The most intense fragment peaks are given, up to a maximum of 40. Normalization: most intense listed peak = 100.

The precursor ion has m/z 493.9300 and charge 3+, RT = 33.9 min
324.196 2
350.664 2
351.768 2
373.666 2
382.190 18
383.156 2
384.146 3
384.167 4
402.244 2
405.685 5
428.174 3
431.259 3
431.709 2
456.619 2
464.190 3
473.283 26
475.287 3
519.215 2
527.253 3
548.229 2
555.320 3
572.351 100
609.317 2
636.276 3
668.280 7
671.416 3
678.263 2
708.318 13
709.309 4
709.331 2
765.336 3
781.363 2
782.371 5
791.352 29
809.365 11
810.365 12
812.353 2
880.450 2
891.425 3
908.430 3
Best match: IMHPDNTVVAQVR (firm, 99%)
Mods: none; Monoisotopic mass: 1478.7664 Da; Matched intensity: 73%; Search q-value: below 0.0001; From protein: Large ribosomal subunit protein bL25 (rplY, A5FKV4); Position in protein: 166-178; Protein's organism: Flavobacterium johnsoniae; Neutral mass: 1478.768 Da
Peak labels: 402.244 (y3), 473.283 (y4), 572.351 (y5), 671.416 (y6), 382.190 (b3), 708.318 (b6), 809.365 (b7), 908.430 (b8), 555.320 (y5-17), 609.317 (y11-18(2+)), 791.352 (b7-18), 781.363 (a7), 428.174 (PDNT internal), 464.190 (HPDN internal)

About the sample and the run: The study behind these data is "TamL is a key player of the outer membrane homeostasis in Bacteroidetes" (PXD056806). Sampled organism(s): Flavobacterium johnsoniae. The sample: medium: CYE medium. Protease: trypsin. What were the spectra measured on? timsTOF Pro.